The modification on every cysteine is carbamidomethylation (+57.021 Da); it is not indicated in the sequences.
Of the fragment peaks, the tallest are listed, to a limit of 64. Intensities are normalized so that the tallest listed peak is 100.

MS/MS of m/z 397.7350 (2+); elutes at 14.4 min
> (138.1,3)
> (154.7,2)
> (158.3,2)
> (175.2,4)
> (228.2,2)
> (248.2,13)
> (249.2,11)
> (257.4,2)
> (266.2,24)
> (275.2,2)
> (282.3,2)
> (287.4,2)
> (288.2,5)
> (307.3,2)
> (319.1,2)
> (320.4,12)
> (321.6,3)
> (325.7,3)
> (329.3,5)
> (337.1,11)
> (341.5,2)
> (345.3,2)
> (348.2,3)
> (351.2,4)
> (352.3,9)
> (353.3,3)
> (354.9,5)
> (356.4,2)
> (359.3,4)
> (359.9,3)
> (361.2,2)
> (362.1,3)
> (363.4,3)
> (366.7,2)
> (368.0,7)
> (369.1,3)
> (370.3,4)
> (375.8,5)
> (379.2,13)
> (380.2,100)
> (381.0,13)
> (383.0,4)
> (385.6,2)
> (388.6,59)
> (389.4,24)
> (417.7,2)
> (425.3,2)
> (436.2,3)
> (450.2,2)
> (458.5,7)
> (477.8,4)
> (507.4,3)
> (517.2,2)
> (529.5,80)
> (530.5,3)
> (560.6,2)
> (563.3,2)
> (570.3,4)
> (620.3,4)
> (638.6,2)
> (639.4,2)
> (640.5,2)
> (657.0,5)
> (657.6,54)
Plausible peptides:
#1 HSGPKLR [0.98]
Modified residues: none
Chemical formula: C34H59N13O9
Calculated mass: 793.4559 Da
Error: -0.5 ppm
Explained intensity: 27%
Stretches of unproven order: S2-P4
Assigned peaks: {"prec-H2O^2": 388.6, "y6": 657.6, "b4": 379.2, "y6-H2O^2": 320.4, "y2": 288.2, "y1": 175.2, "b6": 620.3, "b5": 507.4, "y6-NH3": 640.5, "y6-H2O": 639.4}

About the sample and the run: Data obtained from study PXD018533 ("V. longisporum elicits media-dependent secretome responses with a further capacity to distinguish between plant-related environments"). The origin of the sample is Verticillium longisporum. Experimental condition: strain: Vl43; material: culture supernatant (exoproteome); medium: simulated xylem medium; time: 4 days in test medium after 4 days pre-culture. Digestion of the proteins employed trypsin. Recorded with CID fragmentation (instrument: LTQ Orbitrap Velos). Fragment tolerance: 0.5 m/z.